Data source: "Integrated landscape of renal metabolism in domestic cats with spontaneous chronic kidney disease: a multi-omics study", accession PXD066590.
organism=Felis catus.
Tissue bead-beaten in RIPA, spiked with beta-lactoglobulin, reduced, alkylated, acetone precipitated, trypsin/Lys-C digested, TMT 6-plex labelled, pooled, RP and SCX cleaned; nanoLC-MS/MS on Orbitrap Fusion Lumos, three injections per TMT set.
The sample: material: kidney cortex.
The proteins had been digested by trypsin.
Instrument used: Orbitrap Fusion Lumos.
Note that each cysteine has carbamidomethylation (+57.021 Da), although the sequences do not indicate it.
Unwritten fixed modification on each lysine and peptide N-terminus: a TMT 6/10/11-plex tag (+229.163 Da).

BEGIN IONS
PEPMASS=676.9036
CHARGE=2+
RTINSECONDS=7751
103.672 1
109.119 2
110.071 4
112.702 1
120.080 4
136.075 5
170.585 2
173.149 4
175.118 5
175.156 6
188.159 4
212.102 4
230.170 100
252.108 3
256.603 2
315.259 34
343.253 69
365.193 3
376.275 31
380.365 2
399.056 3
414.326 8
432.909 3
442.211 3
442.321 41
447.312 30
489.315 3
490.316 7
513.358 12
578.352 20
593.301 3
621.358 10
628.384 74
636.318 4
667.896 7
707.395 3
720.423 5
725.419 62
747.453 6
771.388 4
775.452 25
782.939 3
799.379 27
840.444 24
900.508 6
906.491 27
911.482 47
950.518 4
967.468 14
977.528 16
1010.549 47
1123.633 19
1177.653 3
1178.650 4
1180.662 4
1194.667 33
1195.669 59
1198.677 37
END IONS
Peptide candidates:
  LVADFMAK [0.99]
Modifications: only the fixed ones; Molecular formula: C57[13C]8H107N11[15N]2O15S; Theoretical neutral mass: 1351.7939 Da; Precursor mass error: -1.0 ppm; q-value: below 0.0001; Observed mass: 1351.793 Da; Order not shown by the fragments: none
Matched peaks: 120.080 = imm(F), 230.170 = intact tag, 315.259 = a1, 343.253 = b1, 376.275 = y1, 414.326 = a2, 442.321 = b2, 447.312 = y2, 513.358 = b3, 578.352 = y3, 628.384 = b4, 667.896 = prec-H2O²⁺, 725.419 = y4, 747.453 = a5, 775.452 = b5, 840.444 = y5, 906.491 = b6, 911.482 = y6, 977.528 = b7, 1010.549 = y7